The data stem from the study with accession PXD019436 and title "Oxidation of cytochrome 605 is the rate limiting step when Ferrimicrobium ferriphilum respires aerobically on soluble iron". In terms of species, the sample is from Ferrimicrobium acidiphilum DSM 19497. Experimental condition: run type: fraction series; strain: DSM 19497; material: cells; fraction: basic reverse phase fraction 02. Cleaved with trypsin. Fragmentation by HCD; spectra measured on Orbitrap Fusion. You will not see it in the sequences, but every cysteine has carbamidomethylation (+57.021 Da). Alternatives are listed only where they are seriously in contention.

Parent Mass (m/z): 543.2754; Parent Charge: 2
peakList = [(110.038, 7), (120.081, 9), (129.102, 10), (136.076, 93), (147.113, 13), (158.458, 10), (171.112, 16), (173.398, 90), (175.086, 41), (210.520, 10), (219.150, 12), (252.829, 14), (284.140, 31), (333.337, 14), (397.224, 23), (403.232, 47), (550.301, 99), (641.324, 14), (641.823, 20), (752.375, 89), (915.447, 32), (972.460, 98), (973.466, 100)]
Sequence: LGYW(ox)FGAQK (prob. 90%)
Mods: oxidation on W4
Precursor error: +1.9 ppm
Intensity explained: 68%
Backbone bonds with an ion: 6 of 8
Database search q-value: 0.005
Source protein: L-lysine--8-amino-7-oxononanoate transaminase (bioK1, A0A0D8FYE0)
Protein positions: 263-271
Measured neutral mass: 1084.536 Da
Annotated peaks:
- 120.081: imm(F)
- 129.102: y1-H2O
- 136.076: imm(Y)
- 147.113: y1
- 171.112: b2
- 403.232: y4
- 550.301: y5
- 752.375: y6
- 915.447: y7
- 972.460: y8
- 973.466: y8 13C